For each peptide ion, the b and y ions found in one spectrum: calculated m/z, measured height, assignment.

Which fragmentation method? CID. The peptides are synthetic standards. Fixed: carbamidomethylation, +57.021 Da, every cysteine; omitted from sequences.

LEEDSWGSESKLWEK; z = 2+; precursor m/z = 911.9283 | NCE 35
276.16: 51 [y2];
372.18: 50 [b3];
460.25: 30 [y7(2+)];
462.23: 217 [y3];
487.20: 111 [b4];
532.27: 25 [y9(2+)];
574.24: 56 [b5];
575.32: 207 [y4];
624.77: 28 [b11(2+)];
668.83: 371 [y11(2+)];
681.31: 6 [b12(2+)];
703.41: 92 [y5];
726.34: 253 [y12(2+)];
760.31: 97 [b6];
774.35: 41 [b13(2+)];
790.45: 712 [y6];
790.86: 712 [y13(2+)];
817.34: 51 [b7];
838.88: 77 [b14(2+)];
855.39: 219 [y14(2+)];
904.37: 10 [b8];
919.49: 39 [y7];
1006.52: 247 [y8];
1033.41: 78 [b9];
1063.54: 999 [y9];
1120.44: 37 [b10];
1248.54: 97 [b11];
1249.62: 416 [y10];
1336.65: 306 [y11];
1361.62: 266 [b12];
1451.68: 129 [y12];
1547.70: 214 [b13];
1580.72: 113 [y13];
1676.74: 180 [b14];
1709.77: 7 [y14]

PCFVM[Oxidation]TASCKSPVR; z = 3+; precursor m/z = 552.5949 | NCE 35
175.12: 27 [y1];
186.12: 5 [y3(2+)];
229.64: 8 [y4(2+)];
258.09: 150 [b2];
274.19: 6 [y2];
293.69: 15 [y5(2+)];
371.24: 68 [y3];
373.70: 34 [y6(2+)];
405.16: 49 [b3];
417.22: 65 [y7(2+)];
458.27: 211 [y4];
503.26: 65 [y9(2+)];
504.23: 65 [b4];
576.78: 92 [y10(2+)];
586.37: 170 [y5];
599.76: 20 [b10(2+)];
626.31: 165 [y11(2+)];
643.27: 29 [b11(2+)];
651.26: 33 [b5];
691.80: 40 [b12(2+)];
699.85: 999 [y12(2+)];
741.33: 21 [b13(2+)];
746.40: 70 [y6];
752.31: 27 [b6];
779.86: 504 [y13(2+)];
823.35: 26 [b7];
833.43: 105 [y7];
904.47: 27 [y8];
910.38: 9 [b8];
1005.51: 15 [y9];
1070.41: 11 [b9];
1152.55: 6 [y10];
1198.51: 2 [b10];
1285.54: 1 [b11]

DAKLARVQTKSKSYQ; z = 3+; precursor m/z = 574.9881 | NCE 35
187.07: 25 [b2];
263.14: 2 [y4(2+)];
310.14: 52 [y2];
315.17: 67 [b3];
328.20: 20 [b6(2+)];
370.70: 4 [y6(2+)];
397.17: 21 [y3];
421.22: 24 [y7(2+)];
428.25: 137 [b4];
441.76: 23 [b8(2+)];
485.25: 10 [y8(2+)];
492.29: 20 [b9(2+)];
499.29: 44 [b5];
525.27: 61 [y4];
534.79: 36 [y9(2+)];
556.33: 119 [b10(2+)];
599.85: 20 [b11(2+)];
612.30: 168 [y5];
612.84: 168 [y10(2+)];
648.36: 559 [y11(2+)];
655.39: 410 [b6];
663.90: 129 [b12(2+)];
704.90: 999 [y12(2+)];
707.41: 63 [b13(2+)];
740.39: 82 [y6];
754.46: 20 [b7];
768.95: 393 [y13(2+)];
788.94: 587 [b14(2+)];
804.47: 8 [y14(2+)];
841.44: 51 [y7];
882.52: 30 [b8];
969.50: 6 [y8];
983.56: 11 [b9];
1068.57: 11 [y9];
1111.66: 5 [b10];
1198.69: 3 [b11];
1326.79: 1 [b12];
1413.82: 1 [b13]

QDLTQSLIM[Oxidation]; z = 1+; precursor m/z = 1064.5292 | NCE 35
357.18: 36 [b3];
392.22: 21 [y3];
458.22: 64 [b4];
479.25: 59 [y4];
586.28: 137 [b5];
607.31: 119 [y5];
673.32: 76 [b6];
708.36: 139 [y6];
786.40: 389 [b7];
821.44: 62 [y7];
899.48: 999 [b8];
936.47: 14 [y8]

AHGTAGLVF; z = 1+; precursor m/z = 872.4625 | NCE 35
265.15: 1 [y2];
266.12: 4 [b3];
367.17: 16 [b4];
378.24: 1 [y3];
435.26: 5 [y4];
438.21: 36 [b5];
495.23: 34 [b6];
506.30: 6 [y5];
608.32: 401 [b7];
664.37: 51 [y7];
707.38: 999 [b8];
801.43: 17 [y8]

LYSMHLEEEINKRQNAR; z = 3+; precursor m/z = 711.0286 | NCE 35
246.16: 3 [y2];
277.15: 35 [b2];
322.68: 3 [y5(2+)];
360.20: 4 [y3];
364.19: 53 [b3];
373.19: 2 [b6(2+)];
386.73: 10 [y6(2+)];
443.75: 13 [y7(2+)];
488.26: 13 [y4];
495.23: 5 [b4];
500.29: 102 [y8(2+)];
502.23: 6 [b8(2+)];
564.82: 72 [y9(2+)];
623.29: 4 [b10(2+)];
629.34: 128 [y10(2+)];
632.29: 65 [b5];
644.36: 6 [y5];
680.32: 6 [b11(2+)];
693.86: 386 [y11(2+)];
744.36: 2 [b12(2+)];
745.37: 43 [b6];
750.40: 569 [y12(2+)];
772.45: 3 [y6];
818.93: 644 [y13(2+)];
822.41: 4 [b13(2+)];
874.41: 21 [b7];
884.45: 246 [y14(2+)];
927.97: 999 [y15(2+)];
943.46: 6 [b15(2+)];
978.98: 15 [b16(2+)];
999.58: 6 [y8];
1003.46: 23 [b8];
1009.50: 91 [y16(2+)];
1128.62: 4 [y9];
1132.50: 29 [b9];
1245.58: 5 [b10];
1257.67: 3 [y10];
1359.62: 1 [b11];
1487.72: 1 [b12];
1636.85: 1 [y13]

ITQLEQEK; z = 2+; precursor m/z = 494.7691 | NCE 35
147.11: 11 [y1];
215.14: 270 [b2];
267.13: 3 [y4(2+)];
276.16: 50 [y2];
343.20: 92 [b3];
387.70: 287 [y6(2+)];
404.21: 117 [y3];
438.23: 161 [y7(2+)];
456.28: 122 [b4];
533.26: 307 [y4];
585.32: 70 [b5];
646.34: 546 [y5];
713.38: 28 [b6];
774.40: 999 [y6];
842.43: 58 [b7];
875.45: 232 [y7]

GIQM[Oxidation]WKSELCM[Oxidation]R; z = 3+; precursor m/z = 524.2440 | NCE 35
171.11: 67 [b2];
175.12: 15 [y1];
298.14: 56 [y4(2+)];
299.17: 44 [b3];
322.15: 42 [y2];
362.66: 12 [y5(2+)];
380.69: 107 [b6(2+)];
406.18: 29 [y6(2+)];
424.21: 47 [b7(2+)];
446.21: 64 [b4];
470.22: 90 [y7(2+)];
482.18: 180 [y3];
488.73: 205 [b8(2+)];
545.27: 68 [b9(2+)];
563.26: 140 [y8(2+)];
595.27: 160 [y4];
625.29: 18 [b10(2+)];
632.29: 86 [b5];
636.78: 308 [y9(2+)];
698.81: 20 [b11(2+)];
700.81: 999 [y10(2+)];
724.31: 29 [y5];
757.35: 4 [y11(2+)];
760.38: 26 [b6];
811.34: 106 [y6];
847.41: 32 [b7];
976.46: 23 [b8];
1089.54: 2 [b9]

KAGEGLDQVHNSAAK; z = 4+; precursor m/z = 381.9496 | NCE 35
129.08: 49 [b3(2+)];
145.10: 6 [y3(2+)];
147.11: 27 [y1];
188.61: 4 [y4(2+)];
193.61: 11 [b4(2+)];
200.14: 20 [b2];
209.78: 4 [y6(3+)];
218.15: 12 [y2];
222.12: 16 [b5(2+)];
242.80: 14 [y7(3+)];
257.16: 18 [b3];
278.66: 230 [b6(2+)];
285.49: 72 [y8(3+)];
314.16: 41 [y6(2+)];
323.83: 226 [y9(3+)];
336.17: 176 [b7(2+)];
345.85: 21 [b10(3+)];
361.52: 143 [y10(3+)];
363.70: 478 [y7(2+)];
386.20: 14 [b4];
400.20: 131 [b8(2+)];
412.87: 12 [b12(3+)];
427.73: 297 [y8(2+)];
443.22: 302 [b5];
460.23: 116 [b14(3+)];
485.24: 999 [y9(2+)];
490.26: 26 [y5];
518.26: 22 [b10(2+)];
541.78: 18 [y10(2+)];
556.31: 106 [b6];
570.29: 85 [y11(2+)];
618.80: 6 [b12(2+)];
627.32: 12 [y6];
634.82: 6 [y12(2+)];
654.32: 5 [b13(2+)];
671.34: 14 [b7]

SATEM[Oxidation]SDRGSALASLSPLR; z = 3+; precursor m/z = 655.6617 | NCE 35
193.13: 4 [y3(2+)];
260.12: 13 [b3];
288.20: 11 [y2];
293.19: 6 [y5(2+)];
372.22: 12 [y7(2+)];
385.26: 400 [y3];
389.17: 22 [b4];
447.68: 40 [b8(2+)];
464.28: 35 [y9(2+)];
472.29: 853 [y4];
536.20: 50 [b5];
536.31: 50 [y11(2+)];
555.23: 168 [b11(2+)];
585.37: 306 [y5];
611.77: 366 [b12(2+)];
614.36: 74 [y12(2+)];
623.23: 122 [b6];
647.29: 999 [b13(2+)];
672.40: 490 [y6];
690.81: 463 [b14(2+)];
715.39: 13 [y14(2+)];
738.26: 926 [b7];
743.44: 288 [y7];
747.35: 557 [b15(2+)];
788.91: 37 [y15(2+)];
790.86: 698 [b16(2+)];
839.39: 62 [b17(2+)];
853.43: 48 [y16(2+)];
856.53: 103 [y8];
894.36: 56 [b8];
895.93: 74 [b18(2+)];
903.95: 31 [y17(2+)];
927.56: 27 [y9];
951.38: 6 [b9];
1014.59: 9 [y10];
1038.42: 24 [b10];
1071.62: 12 [y11];
1109.45: 51 [b11];
1222.54: 23 [b12];
1227.72: 2 [y12];
1493.69: 1 [b15]

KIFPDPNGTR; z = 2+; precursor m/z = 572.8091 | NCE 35
175.12: 368 [y1];
242.19: 140 [b2];
276.17: 156 [y2];
301.17: 43 [b5(2+)];
330.16: 99 [y6(2+)];
333.19: 77 [y3];
378.69: 126 [y7(2+)];
389.25: 116 [b3];
435.23: 240 [b8(2+)];
447.23: 92 [y4];
452.22: 999 [y8(2+)];
485.75: 187 [b9(2+)];
486.31: 730 [b4];
508.76: 657 [y9(2+)];
544.28: 456 [y5];
601.33: 251 [b5];
659.31: 211 [y6];
698.39: 85 [b6];
756.36: 856 [y7];
812.43: 40 [b7];
869.45: 363 [b8];
903.43: 204 [y8];
970.50: 304 [b9];
1016.52: 214 [y9]